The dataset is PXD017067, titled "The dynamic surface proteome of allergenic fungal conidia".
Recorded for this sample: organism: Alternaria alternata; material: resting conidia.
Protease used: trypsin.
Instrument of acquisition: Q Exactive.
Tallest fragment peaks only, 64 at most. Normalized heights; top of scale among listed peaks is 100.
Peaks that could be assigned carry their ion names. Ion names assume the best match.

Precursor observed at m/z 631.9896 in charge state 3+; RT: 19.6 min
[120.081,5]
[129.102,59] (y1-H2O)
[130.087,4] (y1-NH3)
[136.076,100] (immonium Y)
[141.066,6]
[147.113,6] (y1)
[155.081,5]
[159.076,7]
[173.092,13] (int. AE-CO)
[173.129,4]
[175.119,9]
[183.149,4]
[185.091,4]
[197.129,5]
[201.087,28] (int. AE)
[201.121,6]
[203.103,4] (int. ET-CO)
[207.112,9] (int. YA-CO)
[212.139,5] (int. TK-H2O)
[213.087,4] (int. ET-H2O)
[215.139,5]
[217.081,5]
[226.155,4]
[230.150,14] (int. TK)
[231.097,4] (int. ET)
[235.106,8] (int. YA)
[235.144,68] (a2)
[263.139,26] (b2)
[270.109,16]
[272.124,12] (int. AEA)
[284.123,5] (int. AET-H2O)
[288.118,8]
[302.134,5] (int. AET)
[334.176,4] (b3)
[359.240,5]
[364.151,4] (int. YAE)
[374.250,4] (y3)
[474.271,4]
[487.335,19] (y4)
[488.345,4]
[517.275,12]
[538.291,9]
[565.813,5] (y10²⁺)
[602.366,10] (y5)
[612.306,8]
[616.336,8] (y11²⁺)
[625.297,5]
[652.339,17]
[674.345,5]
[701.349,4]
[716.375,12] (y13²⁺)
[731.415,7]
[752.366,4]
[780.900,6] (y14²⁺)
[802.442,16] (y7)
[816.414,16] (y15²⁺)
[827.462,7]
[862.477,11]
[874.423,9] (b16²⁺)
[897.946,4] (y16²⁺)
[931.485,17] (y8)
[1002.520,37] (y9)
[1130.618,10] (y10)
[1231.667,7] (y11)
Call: VYAEAETKAEAEDLARK
Certainty: high
Modified residues: none | Formula: C81H132N22O30 | Precursor mass error: -0.5 ppm | Explained intensity: 74% | Backbone bonds with an ion: 13 of 16 | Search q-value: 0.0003 | Measured neutral mass: 1892.947 Da